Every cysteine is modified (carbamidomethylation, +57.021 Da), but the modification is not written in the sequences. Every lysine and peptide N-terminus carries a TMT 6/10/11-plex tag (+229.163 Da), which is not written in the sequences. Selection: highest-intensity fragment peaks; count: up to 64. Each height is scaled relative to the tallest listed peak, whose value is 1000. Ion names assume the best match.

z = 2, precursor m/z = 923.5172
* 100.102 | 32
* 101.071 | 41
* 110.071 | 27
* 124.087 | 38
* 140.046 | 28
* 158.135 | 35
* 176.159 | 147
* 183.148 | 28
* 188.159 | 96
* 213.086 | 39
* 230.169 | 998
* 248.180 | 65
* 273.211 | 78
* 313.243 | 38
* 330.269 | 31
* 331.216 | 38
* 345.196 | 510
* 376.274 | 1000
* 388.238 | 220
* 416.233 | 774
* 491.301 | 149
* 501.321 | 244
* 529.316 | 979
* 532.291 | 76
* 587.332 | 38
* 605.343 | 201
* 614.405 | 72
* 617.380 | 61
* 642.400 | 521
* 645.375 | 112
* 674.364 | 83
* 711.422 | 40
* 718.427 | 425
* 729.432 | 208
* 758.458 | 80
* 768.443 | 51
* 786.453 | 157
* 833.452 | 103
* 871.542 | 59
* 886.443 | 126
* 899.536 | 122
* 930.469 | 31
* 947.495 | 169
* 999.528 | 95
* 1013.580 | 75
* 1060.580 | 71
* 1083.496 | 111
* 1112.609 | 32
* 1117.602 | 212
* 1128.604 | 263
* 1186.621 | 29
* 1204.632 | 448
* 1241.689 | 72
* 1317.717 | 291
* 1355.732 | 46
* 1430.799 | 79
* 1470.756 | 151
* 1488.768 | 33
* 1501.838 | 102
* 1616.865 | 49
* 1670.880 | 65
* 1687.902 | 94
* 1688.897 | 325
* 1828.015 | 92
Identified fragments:
mz,ion
376.27,y1 +K
491.30,y2 +D
605.34,y3 +N
718.43,y4 +L
833.45,y5 +D
947.50,y6 +N
1060.58,y7 +L
1117.60,y8 +G
1204.63,y9 +S
1317.72,y10 +I
1430.80,y11 +I
1501.84,y12 +A
345.20,b1 +D
416.23,b2 +A
529.32,b3 +I
642.40,b4 +I
729.43,b5 +S
786.45,b6 +G
899.54,b7 +L
1013.58,b8 +N
1128.60,b9 +D
1241.69,b10 +L
1355.73,b11 +N
1470.76,b12 +D
587.33,y3-H2O
930.47,y6-NH3
1186.62,y9-H2O
711.42,b5-H2O
768.44,b6-H2O
388.24,a2
501.32,a3
614.41,a4
758.46,a6
871.54,a7
230.17,whole tag
Potential peptides:
  DAIISGLNDLNDK [very strong]
Calculated monoisotopic mass: 1845.0249 Da | Intensity explained: 81% | Cleavages seen: 12 of 12 | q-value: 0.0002 | Source protein: W2 domain-containing protein (NEMVEDRAFT_v1g241916, A7S047) | Location: 33-45

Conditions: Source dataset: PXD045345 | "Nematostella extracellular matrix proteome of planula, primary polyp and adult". Source species: Nematostella vectensis. Experimental condition: material: decellularized mesoglea (extracellular matrix). The sample was digested using trypsin. Note that the instrument was Q Exactive.